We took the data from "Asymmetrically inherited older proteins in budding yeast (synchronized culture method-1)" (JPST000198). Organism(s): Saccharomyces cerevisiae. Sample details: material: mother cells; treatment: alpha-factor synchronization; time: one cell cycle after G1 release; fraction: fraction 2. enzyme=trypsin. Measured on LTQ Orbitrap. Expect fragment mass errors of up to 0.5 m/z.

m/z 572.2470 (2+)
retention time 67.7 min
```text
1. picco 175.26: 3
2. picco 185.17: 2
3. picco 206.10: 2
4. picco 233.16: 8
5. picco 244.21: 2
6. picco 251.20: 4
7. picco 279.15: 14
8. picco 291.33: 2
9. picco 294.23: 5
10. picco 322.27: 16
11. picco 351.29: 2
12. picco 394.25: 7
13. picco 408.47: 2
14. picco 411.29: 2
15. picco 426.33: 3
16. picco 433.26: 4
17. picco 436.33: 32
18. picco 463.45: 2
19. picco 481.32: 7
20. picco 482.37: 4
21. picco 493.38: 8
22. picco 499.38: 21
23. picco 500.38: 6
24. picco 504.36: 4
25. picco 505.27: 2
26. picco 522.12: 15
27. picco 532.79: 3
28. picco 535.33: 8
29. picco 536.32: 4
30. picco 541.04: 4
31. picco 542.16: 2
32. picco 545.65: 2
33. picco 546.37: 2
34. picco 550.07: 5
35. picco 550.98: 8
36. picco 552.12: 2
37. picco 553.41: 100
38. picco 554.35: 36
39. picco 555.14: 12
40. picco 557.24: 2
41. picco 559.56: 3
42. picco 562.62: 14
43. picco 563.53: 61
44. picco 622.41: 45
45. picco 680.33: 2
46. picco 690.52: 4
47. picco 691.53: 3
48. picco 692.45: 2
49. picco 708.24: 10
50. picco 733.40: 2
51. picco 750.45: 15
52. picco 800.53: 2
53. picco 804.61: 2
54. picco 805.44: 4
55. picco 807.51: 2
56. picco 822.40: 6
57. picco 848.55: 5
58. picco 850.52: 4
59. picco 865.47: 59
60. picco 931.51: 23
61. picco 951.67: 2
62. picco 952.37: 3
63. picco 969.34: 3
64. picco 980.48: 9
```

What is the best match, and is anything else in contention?
YDDQWNFR
Estimated confidence: near certain, 99%

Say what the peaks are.
y1 (175.26); y2 (322.27); y3 (436.33); y4 (622.41); y5 (750.45); y6 (865.47); y6^2 (433.26); y7 (980.48); b2 (279.15); b3 (394.25); b4 (522.12); b5 (708.24); b6 (822.40); b7 (969.34); y5-NH3 (733.40); b6-NH3 (805.44); b7-NH3 (952.37); a2 (251.20); a5 (680.33); precursor-H2O^2 (563.53)

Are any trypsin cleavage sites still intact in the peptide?
No, none.

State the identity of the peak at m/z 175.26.
m/z 175.26, ion y1, the last residue (R), charge 1+.

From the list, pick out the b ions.
b2, b3, b4, b5, b6 and b7.

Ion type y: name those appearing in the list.
y1, y2, y3, y4, y5, y6 and y7.